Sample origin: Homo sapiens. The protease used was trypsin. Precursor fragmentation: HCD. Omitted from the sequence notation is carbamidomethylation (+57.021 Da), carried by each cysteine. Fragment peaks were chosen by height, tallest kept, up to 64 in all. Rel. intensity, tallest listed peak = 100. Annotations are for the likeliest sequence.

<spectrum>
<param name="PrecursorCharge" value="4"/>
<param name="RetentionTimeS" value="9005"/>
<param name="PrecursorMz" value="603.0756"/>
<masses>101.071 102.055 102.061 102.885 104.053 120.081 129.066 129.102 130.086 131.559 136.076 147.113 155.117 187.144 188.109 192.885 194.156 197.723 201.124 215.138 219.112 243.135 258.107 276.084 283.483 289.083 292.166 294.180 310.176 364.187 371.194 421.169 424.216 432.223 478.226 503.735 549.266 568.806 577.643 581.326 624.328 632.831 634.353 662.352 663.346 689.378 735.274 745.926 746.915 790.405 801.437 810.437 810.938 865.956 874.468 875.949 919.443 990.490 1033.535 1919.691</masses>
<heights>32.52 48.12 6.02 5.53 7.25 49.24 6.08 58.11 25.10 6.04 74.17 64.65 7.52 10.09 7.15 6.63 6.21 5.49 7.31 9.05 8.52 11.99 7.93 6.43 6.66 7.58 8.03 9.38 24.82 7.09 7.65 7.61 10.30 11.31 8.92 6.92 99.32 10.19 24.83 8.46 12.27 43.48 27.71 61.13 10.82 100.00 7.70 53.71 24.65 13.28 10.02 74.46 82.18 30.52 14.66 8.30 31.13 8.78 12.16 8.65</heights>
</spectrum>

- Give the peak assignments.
  y1 +K	147.113
y2 +Y	310.176
y3 +N	424.216
y5 +TV	624.328
y9++	568.806
y10++ +Q	632.831
y11++ +I	689.378
y12++ +I	745.926
y13++ +E	810.437
y14++ +Q	874.468
b2 +KY	292.166
b4 +AD	478.226
b5 +A	549.266
b6 +L	662.352
b7 +Q	790.405
b8 +E	919.443
y1-H2O	129.102
y1-NH3	130.086
y13-H2O++	801.437
y14-NH3++	865.956
a6	634.353
internal-LT-CO	187.144
internal-TV	201.124
internal-LT	215.138
internal-EI	243.135
internal-QE	258.107
internal-LQE	371.194
internal-YADA	421.169
Imm-Q	101.071
Imm-E	102.055
Imm-Y	136.076
y13++ 13C	810.938

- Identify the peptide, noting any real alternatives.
  1. KYADALQEIIQERNLTVNYK [very high]

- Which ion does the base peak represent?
  The identity of the m/z 689.378 peak is y11++: the last 11 residues (IQERNLTVNYK), charge 2+.

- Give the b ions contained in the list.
  b2, b4, b5, b6, b7 and b8.

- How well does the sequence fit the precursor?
  We calculate m/z 603.0748, so the error is +1.4 ppm.